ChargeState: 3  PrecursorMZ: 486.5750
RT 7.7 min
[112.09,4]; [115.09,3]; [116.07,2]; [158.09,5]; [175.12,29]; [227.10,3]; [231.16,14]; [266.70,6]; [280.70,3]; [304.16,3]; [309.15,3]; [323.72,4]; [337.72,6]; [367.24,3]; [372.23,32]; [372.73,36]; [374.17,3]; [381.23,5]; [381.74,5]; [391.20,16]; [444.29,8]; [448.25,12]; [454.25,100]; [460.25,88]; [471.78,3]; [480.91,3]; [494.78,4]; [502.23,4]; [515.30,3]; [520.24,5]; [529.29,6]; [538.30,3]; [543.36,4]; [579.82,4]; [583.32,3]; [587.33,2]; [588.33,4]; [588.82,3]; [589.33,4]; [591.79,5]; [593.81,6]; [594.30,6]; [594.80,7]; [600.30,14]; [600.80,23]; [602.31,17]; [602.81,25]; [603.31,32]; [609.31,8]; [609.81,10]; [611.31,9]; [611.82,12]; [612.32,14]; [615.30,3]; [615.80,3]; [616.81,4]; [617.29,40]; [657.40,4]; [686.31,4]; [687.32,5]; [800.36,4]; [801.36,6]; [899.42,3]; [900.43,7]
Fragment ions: 175.12: y1, 304.16: y2, 391.20: y3, 520.24: y4, 617.29: y5, 309.15: y5^2, 231.16: b1^2, 280.70: b2^2, 337.72: b3^2, 158.09: y1-NH3, 374.17: y3-NH3, 502.23: y4-H2O, 686.31: y6-H3PO4, 800.36: y7-H3PO4, 899.42: y8-H3PO4, 543.36: b2-NH3, 657.40: b3-NH3, 372.23: b4-H3PO4^2, 112.09: imm R-NH3
Sequences that fit:
* [TMTpro]-RVNS[Phospho]PESER (almost certain)
Modifications: a TMTpro tag on the N-terminus and phosphorylation on S4 | Elemental formula: C50[13C]7H98N17[15N]2O23P | Precursor mass error: +2.4 ppm | Matched intensity: 26% | Bonds covered: 8 of 8 | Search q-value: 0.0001 | From protein: Tau-tubulin kinase 1 (Ttbk1, Q6PCN3) | Protein's organism: Mus musculus | Residues the ladder does not order: none

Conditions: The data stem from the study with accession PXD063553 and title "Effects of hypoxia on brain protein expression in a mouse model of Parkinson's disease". Organism: Mus musculus. The study tests whether chronic continuous hypoxia (11% oxygen) prevents neurodegeneration in a mouse Parkinson's disease model made by intrastriatal injection of alpha-synuclein preformed fibrils, with alpha-synuclein monomer as the control. Substantia nigra proteomes and phosphoproteomes from four groups (monomer or fibril injection, each under normoxia or hypoxia) were quantified by TMTpro multiplexing. The sample: strain: C57BL/6J; material: substantia nigra; extract: phosphopeptide enrichment (Fe-NTA); method: TMTpro multiplex, Orbitrap LC-MS/MS; mixed conditions: alpha-synuclein monomer or preformed fibril injection, normoxia (21% oxygen) or hypoxia (11% oxygen). Peptides were produced with trypsin as the protease. Fragment ions were generated by HCD.